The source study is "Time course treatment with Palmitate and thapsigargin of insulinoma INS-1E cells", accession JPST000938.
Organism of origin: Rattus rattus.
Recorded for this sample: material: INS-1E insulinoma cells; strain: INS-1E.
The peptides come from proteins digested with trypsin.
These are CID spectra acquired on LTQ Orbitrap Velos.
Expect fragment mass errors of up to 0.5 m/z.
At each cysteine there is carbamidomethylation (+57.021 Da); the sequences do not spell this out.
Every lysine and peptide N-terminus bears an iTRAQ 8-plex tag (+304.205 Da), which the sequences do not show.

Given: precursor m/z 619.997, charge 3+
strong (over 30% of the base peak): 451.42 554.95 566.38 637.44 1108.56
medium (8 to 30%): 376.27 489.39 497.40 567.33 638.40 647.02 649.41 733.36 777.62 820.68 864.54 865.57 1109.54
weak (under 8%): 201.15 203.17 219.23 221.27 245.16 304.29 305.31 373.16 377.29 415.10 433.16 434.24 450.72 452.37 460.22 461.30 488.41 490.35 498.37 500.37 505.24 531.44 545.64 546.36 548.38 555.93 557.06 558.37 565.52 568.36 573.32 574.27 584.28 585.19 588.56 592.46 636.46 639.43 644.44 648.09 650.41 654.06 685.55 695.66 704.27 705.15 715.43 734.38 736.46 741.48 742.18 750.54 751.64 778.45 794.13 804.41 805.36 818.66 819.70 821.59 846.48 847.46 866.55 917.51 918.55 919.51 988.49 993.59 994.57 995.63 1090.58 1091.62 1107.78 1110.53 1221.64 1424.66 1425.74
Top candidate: ALCSQEDIADK (99%)
Matched intensity: 73%
Termini: one end was not made by the enzyme
Peak labels: b1 (376.27), b1 M+1 (377.29), y1 (451.42), y1 M+1 (452.37), b6-H2O 2+ (488.41), b2 (489.39), b2 M+1 (490.35), b6 2+ (497.40), y2-H2O (548.38), b7 2+ (554.95), y2 (566.38), y2 M+1 (567.33), y3 (637.44), y3 M+1 (638.40), b9 2+ (647.02), b3 (649.41), b3 M+1 (650.41), b4 (736.46), y4 (750.54), y4 M+1 (751.64), b5-H2O (846.48), b5-H2O M+1 (847.46), b5 (864.54), b6 (993.59), b7 (1108.56), b7 M+1 (1109.54), b8 (1221.64)